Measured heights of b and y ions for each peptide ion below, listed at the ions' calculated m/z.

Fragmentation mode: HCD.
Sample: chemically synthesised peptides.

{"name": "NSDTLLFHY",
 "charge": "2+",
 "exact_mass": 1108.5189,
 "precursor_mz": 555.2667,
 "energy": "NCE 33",
 "peakList": [[182.081, 1340, "y1"], [202.082, 3305, "b2"], [317.109, 834, "b3"], [319.140, 9999, "y2"], [346.692, 128, "y5++"], [418.157, 727, "b4"], [466.208, 4653, "y3"], [531.241, 176, "b5"], [579.293, 4619, "y4"], [692.377, 2469, "y5"], [793.424, 2617, "y6"], [908.451, 2766, "y7"], [995.483, 1181, "y8"]]}

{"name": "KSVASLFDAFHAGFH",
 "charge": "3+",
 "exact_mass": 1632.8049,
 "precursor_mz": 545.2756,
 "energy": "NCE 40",
 "peakList": [[156.077, 9999, "y1"], [216.134, 848, "b2"], [284.635, 3554, "y5++"], [303.145, 1415, "y2"], [315.203, 571, "b3"], [358.169, 803, "y6++"], [360.167, 3166, "y3"], [386.240, 601, "b4"], [393.688, 760, "y7++"], [431.204, 6054, "y4"], [451.201, 487, "y8++"], [473.272, 945, "b5"], [524.735, 1368, "y9++"], [568.263, 4924, "y5"], [581.277, 419, "y10++"], [586.356, 1551, "b6"], [602.311, 216, "b11++"], [624.793, 445, "y11++"], [660.312, 418, "y12++"], [666.341, 242, "b13++"], [715.331, 1896, "y6"], [733.424, 322, "b7"], [786.368, 2012, "y7"], [848.451, 1043, "b8"], [901.395, 2654, "y8"], [919.488, 430, "b9"], [1048.464, 2466, "y9"], [1066.557, 525, "b10"], [1161.548, 440, "y10"], [1248.580, 447, "y11"], [1319.617, 392, "y12"]]}

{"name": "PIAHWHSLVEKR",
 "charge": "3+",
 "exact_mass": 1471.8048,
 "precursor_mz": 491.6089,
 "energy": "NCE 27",
 "peakList": [[175.119, 3637, "y1"], [211.144, 2323, "b2"], [282.181, 749, "b3"], [303.214, 1250, "y2"], [371.693, 1763, "b6++"], [415.209, 1571, "b7++"], [432.257, 984, "y3"], [434.754, 1640, "y7++"], [471.751, 550, "b8++"], [521.285, 553, "b9++"], [527.793, 1166, "y8++"], [531.325, 1640, "y4"], [596.323, 2210, "y9++"], [605.319, 851, "b5"], [631.841, 9999, "y10++"], [644.409, 864, "y5"], [688.383, 4953, "y11++"], [731.441, 2612, "y6"], [868.500, 904, "y7"], [1054.579, 1155, "y8"]]}

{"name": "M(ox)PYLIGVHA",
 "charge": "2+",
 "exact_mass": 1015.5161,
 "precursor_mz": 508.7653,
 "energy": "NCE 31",
 "peakList": [[227.114, 9999, "y2"], [245.095, 2137, "b2"], [326.182, 760, "y3"], [383.204, 4248, "y4"], [408.159, 2218, "b3"], [435.248, 2009, "y8++"], [464.241, 795, "b8++"], [496.288, 5624, "y5"], [521.243, 978, "b4"], [609.372, 4890, "y6"], [634.327, 502, "b5"], [691.348, 917, "b6"], [772.435, 4431, "y7"], [790.417, 991, "b7"], [869.488, 2308, "y8"]]}